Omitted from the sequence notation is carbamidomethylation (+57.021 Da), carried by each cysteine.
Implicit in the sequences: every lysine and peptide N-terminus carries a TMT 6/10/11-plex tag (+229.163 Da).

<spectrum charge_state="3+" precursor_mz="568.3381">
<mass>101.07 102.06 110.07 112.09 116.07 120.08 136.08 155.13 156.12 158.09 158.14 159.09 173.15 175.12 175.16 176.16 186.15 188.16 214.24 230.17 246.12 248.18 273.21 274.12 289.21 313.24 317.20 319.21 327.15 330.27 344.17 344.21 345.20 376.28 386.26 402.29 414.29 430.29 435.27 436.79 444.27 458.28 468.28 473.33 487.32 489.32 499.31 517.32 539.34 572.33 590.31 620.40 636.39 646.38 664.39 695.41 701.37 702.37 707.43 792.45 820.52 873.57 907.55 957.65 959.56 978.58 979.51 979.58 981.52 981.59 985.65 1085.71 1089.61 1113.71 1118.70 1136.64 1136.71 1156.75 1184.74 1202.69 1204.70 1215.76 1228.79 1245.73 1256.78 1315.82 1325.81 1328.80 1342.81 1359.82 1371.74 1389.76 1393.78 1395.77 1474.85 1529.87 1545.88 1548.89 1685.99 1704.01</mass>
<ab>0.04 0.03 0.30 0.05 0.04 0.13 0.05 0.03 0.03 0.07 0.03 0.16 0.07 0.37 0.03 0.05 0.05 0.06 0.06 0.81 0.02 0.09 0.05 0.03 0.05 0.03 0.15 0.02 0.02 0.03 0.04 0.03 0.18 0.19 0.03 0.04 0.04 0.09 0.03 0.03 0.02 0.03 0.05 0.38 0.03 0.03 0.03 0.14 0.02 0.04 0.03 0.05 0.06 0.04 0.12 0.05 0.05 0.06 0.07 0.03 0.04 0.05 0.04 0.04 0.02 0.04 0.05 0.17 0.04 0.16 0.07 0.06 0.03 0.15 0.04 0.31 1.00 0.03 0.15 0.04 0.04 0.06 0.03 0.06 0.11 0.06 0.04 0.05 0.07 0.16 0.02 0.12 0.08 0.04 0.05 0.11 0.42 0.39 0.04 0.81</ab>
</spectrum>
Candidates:
1. DLGKLQAASWR | 99%
Modifications: only the fixed ones
Theoretical neutral mass: 1701.9932 Da
Mass error: -0.4 ppm
Matched intensity: 26%
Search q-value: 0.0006
From protein: Starch-binding domain-containing protein 1 (STBD1, O95210)
Residues: 89-99
Protein's organism: Homo sapiens
Precursor neutral mass: 1701.992 Da
Fragment matches: 175.12 is y1; 590.31 is y5; 1245.73 is y9; 345.20 is b1; 458.28 is b2; 436.79 is b4^2; 985.65 is b5; 1113.71 is b6; 1184.74 is b7; 1342.81 is b9; 158.09 is y1-17; 344.17 is y2-17; 317.20 is a1; 430.29 is a2; 957.65 is a5; 1085.71 is a6; 1156.75 is a7; 101.07 is imm. Q; 112.09 is imm. R-17; 159.09 is imm. W; 230.17 is whole tag

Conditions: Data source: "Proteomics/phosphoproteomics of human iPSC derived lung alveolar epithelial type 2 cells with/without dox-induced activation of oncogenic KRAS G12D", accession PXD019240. The specimen is from Homo sapiens. Recorded for this sample: strain: iPSC line with NKX2-1 GFP and SFTPC tdTomato reporters; material: iPSC-derived alveolar epithelial type 2 cells; genotype: doxycycline-inducible KRAS G12D in AAVS1; extract: whole proteome; tmt mix: doxycycline vs vehicle. Proteolytic enzyme: trypsin. The mass spectrometer was Q Exactive HF-X. The peak lists were processed by MaxQuant, which moves fragments of known charge to their 1+ m/z.